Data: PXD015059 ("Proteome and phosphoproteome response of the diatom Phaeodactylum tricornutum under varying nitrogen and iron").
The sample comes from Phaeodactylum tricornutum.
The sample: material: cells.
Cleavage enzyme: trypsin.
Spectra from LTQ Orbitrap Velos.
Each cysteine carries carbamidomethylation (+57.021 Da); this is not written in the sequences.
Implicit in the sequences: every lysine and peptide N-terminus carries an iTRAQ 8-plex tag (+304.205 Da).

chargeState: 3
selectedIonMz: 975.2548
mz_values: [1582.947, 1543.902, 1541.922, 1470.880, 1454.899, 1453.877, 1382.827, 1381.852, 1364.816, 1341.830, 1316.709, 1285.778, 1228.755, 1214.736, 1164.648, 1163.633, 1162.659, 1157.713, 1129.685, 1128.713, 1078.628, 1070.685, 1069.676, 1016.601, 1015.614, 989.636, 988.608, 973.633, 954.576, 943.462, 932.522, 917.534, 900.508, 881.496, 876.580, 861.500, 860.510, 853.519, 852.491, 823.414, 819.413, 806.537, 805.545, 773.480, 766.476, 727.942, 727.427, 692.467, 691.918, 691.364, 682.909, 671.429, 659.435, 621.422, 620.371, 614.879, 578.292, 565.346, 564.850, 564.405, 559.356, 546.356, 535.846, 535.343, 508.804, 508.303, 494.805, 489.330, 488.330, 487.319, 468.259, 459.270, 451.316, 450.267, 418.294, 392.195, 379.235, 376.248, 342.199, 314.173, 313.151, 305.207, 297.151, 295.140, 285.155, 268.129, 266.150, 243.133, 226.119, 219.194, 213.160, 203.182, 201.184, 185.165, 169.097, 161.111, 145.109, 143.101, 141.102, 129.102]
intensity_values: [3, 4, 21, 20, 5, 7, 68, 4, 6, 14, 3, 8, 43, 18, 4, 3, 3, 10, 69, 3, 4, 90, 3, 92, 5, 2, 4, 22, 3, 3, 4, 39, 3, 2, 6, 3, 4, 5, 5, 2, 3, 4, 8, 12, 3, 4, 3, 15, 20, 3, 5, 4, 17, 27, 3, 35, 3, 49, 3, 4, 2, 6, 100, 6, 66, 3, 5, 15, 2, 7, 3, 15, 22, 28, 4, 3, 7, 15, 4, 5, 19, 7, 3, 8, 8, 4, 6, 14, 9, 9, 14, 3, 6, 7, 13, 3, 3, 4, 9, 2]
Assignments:
mz,ion
451.316,y1 +K
564.405,y2 +L
621.422,y3 +G
692.467,y4 +A
805.545,y5 +L
876.580,y6 +A
973.633,y7 +P
487.319,y7 2+
1070.685,y8 +P
535.846,y8 2+
1157.713,y9 +S
1214.736,y10 +G
1285.778,y11 +A
1382.827,y12 +P
691.918,y12 2+
1453.877,y13 +A
954.576,y17 2+
376.248,b1 +A
489.330,b2 +L
546.356,b3 +G
659.435,b4 +I
773.480,b5 +N
860.510,b6 +S
917.534,b7 +G
1016.601,b8 +V
1129.685,b9 +L
1228.755,b10 +V
1341.830,b11 +L
1470.880,b12 +E
1541.922,b13 +A
1364.816,y12-H2O
682.909,y12-H2O 2+
900.508,b7-NH3
988.608,a8
141.102,internal AP-CO
169.097,internal AP
185.165,internal VL-CO
213.160,internal VL
226.119,internal PAG
243.133,internal LE
266.150,internal PPA
285.155,internal GIN
313.151,internal PAGS
314.173,internal LEA
342.199,internal VLE
379.235,internal PPAL
450.267,internal PPALA
Matches:
- ALGINSGVLVLEAPAGSPPALAGLK - 99%
Modified residues: only the fixed ones | Chemical formula: C119[13C]14H227N33[15N]2O37 | Calculated monoisotopic mass: 2922.7368 Da | Mass error: +2.0 ppm | Cleavages seen: 24 of 24 | Protein: PDZ domain-containing protein (PTTT1_LOCUS6723, A0A8J9WZH8) | Protein's organism: Phaeodactylum tricornutum